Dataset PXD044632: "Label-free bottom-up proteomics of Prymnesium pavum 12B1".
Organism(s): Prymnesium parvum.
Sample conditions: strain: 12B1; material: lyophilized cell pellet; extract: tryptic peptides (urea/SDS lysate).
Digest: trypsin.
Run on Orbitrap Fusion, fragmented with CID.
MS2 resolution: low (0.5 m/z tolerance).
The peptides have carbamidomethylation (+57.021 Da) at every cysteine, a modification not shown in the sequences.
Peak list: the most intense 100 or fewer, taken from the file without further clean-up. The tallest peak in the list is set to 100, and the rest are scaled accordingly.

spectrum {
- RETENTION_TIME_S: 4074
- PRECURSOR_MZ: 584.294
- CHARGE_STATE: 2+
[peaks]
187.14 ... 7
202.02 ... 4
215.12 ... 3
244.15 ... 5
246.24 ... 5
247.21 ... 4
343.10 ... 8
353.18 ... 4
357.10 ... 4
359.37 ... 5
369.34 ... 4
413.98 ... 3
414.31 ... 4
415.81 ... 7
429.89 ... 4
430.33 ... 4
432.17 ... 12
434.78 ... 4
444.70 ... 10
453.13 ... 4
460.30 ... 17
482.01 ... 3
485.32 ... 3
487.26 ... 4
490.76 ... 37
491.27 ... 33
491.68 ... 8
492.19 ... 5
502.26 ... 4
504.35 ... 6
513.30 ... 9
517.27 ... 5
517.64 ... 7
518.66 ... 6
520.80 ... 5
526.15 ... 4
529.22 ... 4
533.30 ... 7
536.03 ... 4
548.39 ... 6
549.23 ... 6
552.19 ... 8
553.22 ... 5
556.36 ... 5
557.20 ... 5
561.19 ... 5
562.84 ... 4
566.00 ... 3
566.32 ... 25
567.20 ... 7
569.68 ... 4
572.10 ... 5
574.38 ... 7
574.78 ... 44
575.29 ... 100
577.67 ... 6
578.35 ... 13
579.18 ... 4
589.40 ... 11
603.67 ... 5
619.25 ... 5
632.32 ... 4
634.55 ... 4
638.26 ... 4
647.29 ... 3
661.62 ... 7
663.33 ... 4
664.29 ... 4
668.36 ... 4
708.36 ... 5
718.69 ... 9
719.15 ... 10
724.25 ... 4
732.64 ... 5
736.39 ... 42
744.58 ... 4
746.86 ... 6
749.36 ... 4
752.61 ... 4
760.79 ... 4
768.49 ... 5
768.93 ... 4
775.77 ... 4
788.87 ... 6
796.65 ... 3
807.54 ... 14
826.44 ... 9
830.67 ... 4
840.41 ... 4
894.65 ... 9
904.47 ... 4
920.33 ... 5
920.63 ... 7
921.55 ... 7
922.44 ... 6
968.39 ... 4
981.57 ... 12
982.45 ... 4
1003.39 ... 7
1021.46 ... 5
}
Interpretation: ADSSAFETIVK 0.99
PTMs: none
Measured neutral mass: 1166.573 Da
Stretches of unproven order: A1-D2, I9-V10
Explained peaks:
187.14 → b2+
343.10 → b4-H2O+
359.37 → y3+
432.17 → b5+
460.30 → y4+
491.27 → y9++
575.29 → parent-H2O++
589.40 → y5+
708.36 → b7+
736.39 → y6+
807.54 → y7+
894.65 → y8+
904.47 → b9-H2O+
981.57 → y9+
982.45 → y9+ isotope
1021.46 → b10+